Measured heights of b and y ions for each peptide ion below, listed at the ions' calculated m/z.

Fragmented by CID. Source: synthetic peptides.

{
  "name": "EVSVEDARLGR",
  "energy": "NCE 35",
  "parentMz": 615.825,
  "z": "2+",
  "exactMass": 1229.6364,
  "x": [286.685,316.150,344.198,345.224,458.254,501.326,501.770,551.304,572.363,659.288,687.390,816.432,886.427,915.501,1056.532],
  "i": [7367,526,2632,1578,1578,526,4211,6840,9999,1578,1578,1053,1053,526,1053],
  "label": ["y5^2","b3","y6^2","y3","y8^2","y4","y9^2","y10^2","y5","b6","y6","y7","b8","y8","b10"]
}

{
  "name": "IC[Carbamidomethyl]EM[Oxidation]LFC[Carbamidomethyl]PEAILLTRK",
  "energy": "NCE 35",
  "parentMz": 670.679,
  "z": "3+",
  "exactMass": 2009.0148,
  "x": [274.122,403.165,404.262,517.346,520.827,550.200,600.842,630.430,663.284,674.376,730.918,743.514,804.436,810.352,814.551,868.957,932.462,948.973,970.383,1040.646],
  "i": [600,200,100,300,500,300,1000,500,200,200,1400,200,2300,400,200,9999,100,1400,200,400],
  "label": ["b2","b3","y3","y4","y9^2","b4","y10^2","y5","b5","y11^2","y12^2","y6","y13^2","b6","y7","y14^2","b15^2","y15^2","b7","y9"]
}

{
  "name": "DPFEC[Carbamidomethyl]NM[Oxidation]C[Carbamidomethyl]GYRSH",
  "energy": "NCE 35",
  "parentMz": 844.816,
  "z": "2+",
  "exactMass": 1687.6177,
  "x": [399.210,489.198,562.273,600.721,619.295,649.229,665.242,738.776,763.272,767.281,779.325,787.303,910.307,926.361,1040.404,1200.434,1290.422,1329.477,1446.524,1533.556],
  "i": [300,200,200,200,400,200,500,1400,200,200,900,9999,100,200,200,300,100,200,100,200],
  "label": ["y3","b4","y4","y9^2","y5","b5","y10^2","y11^2","b6","b12^2","y6","y12^2","b7","y7","y8","y9","b10","y10","b11","b12"]
}

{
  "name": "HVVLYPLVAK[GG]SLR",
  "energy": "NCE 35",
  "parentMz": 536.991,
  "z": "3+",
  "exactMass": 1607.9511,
  "x": [168.605,175.119,188.121,225.147,237.135,288.203,306.679,309.190,336.203,344.709,355.205,375.235,394.243,411.747,449.287,450.785,461.281,496.800,499.311,580.843,612.350,617.373,637.385,661.385,686.919,688.410,709.403,717.927,736.453,787.478,822.487,900.562,921.556,992.593,997.615],
  "i": [500,1500,200,400,500,1100,500,300,800,3401,7099,4699,3899,2600,1700,1100,5000,2900,8300,1100,8700,7402,800,1100,3200,9999,1200,1800,800,5600,5600,500,2700,600,300],
  "label": ["b3^2","y1","y3^2","b4^2","b2","y2","b5^2","y4^2","b3","y5^2","b6^2","y3","y6^2","b7^2","b4","y7^2","b8^2","b9^2","y8^2","y9^2","b5","y4","y10^2","b11^2","y11^2","y5","b6","b12^2","y12^2","y6","b7","y7","b8","b9","y8"]
}

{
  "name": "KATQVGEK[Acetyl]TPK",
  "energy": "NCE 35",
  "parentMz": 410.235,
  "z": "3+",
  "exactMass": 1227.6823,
  "x": [147.113,200.139,215.126,244.166,258.163,264.661,293.171,301.187,322.684,345.213,351.195,357.693,400.729,429.246,442.745,464.759,493.269,515.319,528.314,541.796,550.801,585.336,644.361,701.383,714.378,800.451],
  "i": [200,200,500,1100,900,4199,4299,400,900,1500,7499,2800,3200,9999,1600,200,1600,6000,7299,400,400,1000,4299,9301,300,200],
  "label": ["y1","b2","b4^2","y2","y4^2","b5^2","b6^2","b3","y5^2","y3","y6^2","b7^2","y7^2","b4","b8^2","y8^2","b9^2","y4","b5","b10^2","y10^2","b6","y5","y6","b7","y7"]
}

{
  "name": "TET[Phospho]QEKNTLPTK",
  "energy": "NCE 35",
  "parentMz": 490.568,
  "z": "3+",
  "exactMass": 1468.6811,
  "x": [147.113,229.652,231.098,248.160,337.198,345.213,399.157,401.245,412.112,456.179,458.297,465.766,506.703,529.796,540.170,559.345,563.245,611.771,620.303,662.295,669.213,673.388,684.824,797.308,1012.398],
  "i": [200,200,1300,100,300,2500,500,800,400,600,9999,600,500,600,500,900,600,1600,3200,300,500,1100,500,300,100],
  "label": ["y1","y4^2","b2","y2","y6^2","y3","b6^2","y7^2","b3","b7^2","y4","y8^2","b8^2","y9^2","b4","y5","b9^2","b10^2","y10^2","b11^2","b5","y6","y11^2","b6","b8"]
}

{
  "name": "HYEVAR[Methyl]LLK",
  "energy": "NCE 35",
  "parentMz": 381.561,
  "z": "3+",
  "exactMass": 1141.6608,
  "x": [147.113,260.197,265.124,301.130,357.255,373.281,385.701,421.777,430.172,442.243,498.785,503.308,529.241,543.398,614.435,713.503,883.478],
  "i": [1000,100,200,1700,1600,300,800,1300,400,4499,9999,6000,300,200,300,400,200],
  "label": ["y1","y2","b4^2","b2","y6^2","y3","b6^2","y7^2","b3","b7^2","b8^2","y8^2","b4","y4","y5","y6","b7"]
}

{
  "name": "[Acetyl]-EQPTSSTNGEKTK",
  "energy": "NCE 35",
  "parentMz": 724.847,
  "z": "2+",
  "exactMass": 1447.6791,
  "x": [248.160,300.119,376.255,397.172,476.241,498.219,505.298,526.765,562.320,575.291,585.251,639.320,651.794,672.284,676.362,777.410,864.442,951.474,1052.522,1149.575,1302.581],
  "i": [300,500,500,200,300,200,100,400,500,9999,100,1700,100,900,700,900,1300,1700,800,5698,300],
  "label": ["y2","b2","y3","b3","y9^2","b4","y4","y10^2","y5","y11^2","b5","y12^2","b12^2","b6","y6","y7","y8","y9","y10","y11","b12"]
}

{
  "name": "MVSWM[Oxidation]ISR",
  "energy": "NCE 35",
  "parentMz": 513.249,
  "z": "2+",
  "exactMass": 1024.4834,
  "x": [175.119,231.116,262.151,318.148,375.235,398.195,447.729,504.228,522.270,651.263,708.350,764.347,795.382,851.379,894.450],
  "i": [300,1899,400,500,500,900,300,5200,900,200,1100,300,9999,400,600],
  "label": ["y1","b2","y2","b3","y3","y6^2","y7^2","b4","y4","b5","y5","b6","y6","b7","y7"]
}

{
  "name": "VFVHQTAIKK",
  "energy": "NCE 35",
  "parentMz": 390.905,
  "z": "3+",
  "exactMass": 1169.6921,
  "x": [147.113,242.139,247.144,306.169,344.721,346.213,413.251,459.329,462.785,483.271,512.801,536.319,688.435],
  "i": [300,100,1400,100,200,100,600,200,9999,100,400,3000,100],
  "label": ["y1","b4^2","b2","b5^2","y6^2","b3","y7^2","y4","y8^2","b4","b9^2","y9^2","y6"]
}

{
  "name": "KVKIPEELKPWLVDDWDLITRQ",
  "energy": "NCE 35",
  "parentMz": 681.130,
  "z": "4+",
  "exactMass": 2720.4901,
  "x": [303.178,404.225,466.253,469.350,487.966,517.309,520.989,533.337,559.331,597.673,630.393,659.700,698.042,731.445,735.737,745.420,773.431,780.979,807.114,838.493,859.148,865.139,896.006,931.500,949.512,989.046,1046.526,1103.101],
  "i": [300,1400,100,200,200,1700,500,200,400,1000,800,1700,3701,500,2199,700,900,1000,1600,400,9999,200,1700,100,100,400,2199,1000],
  "label": ["y2","y3","y7^2","b4","b12^3","y4","b13^3","b9^2","b14^3","b15^3","y5","b16^3","b17^3","b12^2","b18^3","y6","b19^3","b13^2","b20^3","b14^2","b21^3","y21^3","b15^2","y7","y15^2","b16^2","y8","b18^2"]
}

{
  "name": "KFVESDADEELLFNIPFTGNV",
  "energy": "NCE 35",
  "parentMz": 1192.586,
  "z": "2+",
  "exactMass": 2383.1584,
  "x": [390.198,504.282,537.267,634.320,706.341,747.404,777.378,819.388,861.446,875.930,892.405,924.457,997.991,1008.515,1021.447,1048.515,1077.026,1121.599,1134.047,1150.490,1234.683,1263.574,1363.726,1376.658,1492.768,1523.726,1607.795,1637.769,1678.832,1750.853,1880.891,1994.975],
  "i": [300,100,100,9999,200,1600,400,200,1100,300,600,200,200,2900,700,700,400,1600,900,1700,500,2400,300,5297,200,4099,100,1400,100,9799,100,400],
  "label": ["y4","b4","y5","y6","b6","y7","b7","b14^2","y8","b15^2","b8","b16^2","b17^2","y9","b9","b18^2","b19^2","y10","b20^2","b10","y11","b11","y12","b12","y13","b13","y14","b14","y15","b15","y17","b17"]
}

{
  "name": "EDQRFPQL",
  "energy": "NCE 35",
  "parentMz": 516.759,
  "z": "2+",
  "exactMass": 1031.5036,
  "x": [245.077,260.160,338.656,357.213,373.135,387.182,394.724,451.212,452.238,504.282,529.237,660.383,676.305,773.358,788.441,901.416],
  "i": [641,2693,128,9359,1025,1153,1794,9999,3718,2435,1538,2563,4357,3076,2051,3332],
  "label": ["b2","y2","b5^2","y3","b3","b6^2","y6^2","b7^2","y7^2","y4","b4","y5","b5","b6","y6","b7"]
}